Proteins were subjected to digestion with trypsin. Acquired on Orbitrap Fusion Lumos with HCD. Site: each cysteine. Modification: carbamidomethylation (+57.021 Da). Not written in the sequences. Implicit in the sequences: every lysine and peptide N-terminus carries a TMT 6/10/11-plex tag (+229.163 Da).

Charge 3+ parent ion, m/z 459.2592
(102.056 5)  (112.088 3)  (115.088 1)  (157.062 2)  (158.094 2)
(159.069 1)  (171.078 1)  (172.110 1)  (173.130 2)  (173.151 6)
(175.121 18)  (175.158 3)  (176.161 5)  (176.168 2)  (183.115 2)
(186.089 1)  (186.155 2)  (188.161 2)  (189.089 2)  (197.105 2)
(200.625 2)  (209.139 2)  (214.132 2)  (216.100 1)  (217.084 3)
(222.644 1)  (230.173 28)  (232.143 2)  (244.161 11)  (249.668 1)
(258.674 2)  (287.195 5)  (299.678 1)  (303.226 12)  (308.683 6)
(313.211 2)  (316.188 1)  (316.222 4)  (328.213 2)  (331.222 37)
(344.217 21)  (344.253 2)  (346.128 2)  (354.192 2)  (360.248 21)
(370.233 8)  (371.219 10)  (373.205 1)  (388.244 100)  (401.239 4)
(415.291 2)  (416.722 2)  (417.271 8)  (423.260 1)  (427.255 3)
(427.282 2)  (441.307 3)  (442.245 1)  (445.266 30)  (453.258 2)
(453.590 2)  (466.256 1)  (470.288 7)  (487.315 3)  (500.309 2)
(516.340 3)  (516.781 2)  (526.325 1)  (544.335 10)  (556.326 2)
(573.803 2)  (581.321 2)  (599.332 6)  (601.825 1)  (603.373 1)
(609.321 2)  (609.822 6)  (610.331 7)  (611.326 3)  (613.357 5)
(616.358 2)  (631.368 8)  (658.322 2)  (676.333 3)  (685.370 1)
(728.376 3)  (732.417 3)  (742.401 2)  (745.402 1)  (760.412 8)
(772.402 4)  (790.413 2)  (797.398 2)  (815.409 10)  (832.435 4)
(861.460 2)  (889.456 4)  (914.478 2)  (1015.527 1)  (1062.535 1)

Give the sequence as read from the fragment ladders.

The 3+ precursor ion, m/z 459.2592, has neutral mass 1374.756 Da.

y fragments, read from the C-terminus, starting with one water and one proton (19.018):
y1 175.121: +156.103 = R
y2 331.222: +156.101 = R
y3 388.244: +57.022 = G
y4 487.315: +99.071 = V
y5 616.358: +129.043 = E
y6 745.402: +129.044 = E
y7 832.435: +87.033 = S
Beyond the last y ion, up to the whole peptide (MH+): 543.33 = residues not identified by this step

With a proton (1.007) as the starting point, the b ladder from the N-terminus reads:
b1 344.217: +343.210 = N with the terminal +229.16
b2 445.266: +101.049 = T
b3 544.335: +99.069 = V
b4 631.368: +87.033 = S
b5 760.412: +129.044 = E
b6 889.456: +129.044 = E

The sequence assigned to this spectrum is NTVSEEVGRR, and its computed mass is 1374.742 Da.

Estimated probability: 0.99
Fragment assignments: 102.06 (immonium E), 112.09 (immonium R-NH3), 158.09 (y1-NH3), 175.12 (y1), 189.09 (internal SE-CO), 214.13 (internal GR), 217.08 (internal SE), 230.17 (whole tag), 244.16 (y4++), 299.68 (y5-H2O++), 308.68 (y5++), 313.21 (y2-H2O), 316.22 (a1), 331.22 (y2), 344.22 (b1), 346.13 (internal SEE), 370.23 (y3-H2O), 371.22 (y3-NH3), 373.21 (y6++), 388.24 (y3), 416.72 (y7++), 417.27 (a2), 427.26 (b2-H2O), 442.25 (internal EVGR), 445.27 (b2), 453.26 (precursor-H2O+++), 453.59 (precursor-H2O+++ M+1), 466.26 (y8++), 470.29 (y4-NH3), 487.32 (y4), 516.34 (a3), 516.78 (y9++), 526.33 (b3-H2O), 544.34 (b3), 599.33 (y5-NH3), 603.37 (a4), 613.36 (b4-H2O), 616.36 (y5), 631.37 (b4), 728.38 (y6-NH3), 732.42 (a5), 742.40 (b5-H2O), 745.40 (y6), 760.41 (b5), 815.41 (y7-NH3), 832.44 (y7), 861.46 (a6), 889.46 (b6), 914.48 (y8-NH3), 1015.53 (y9-NH3)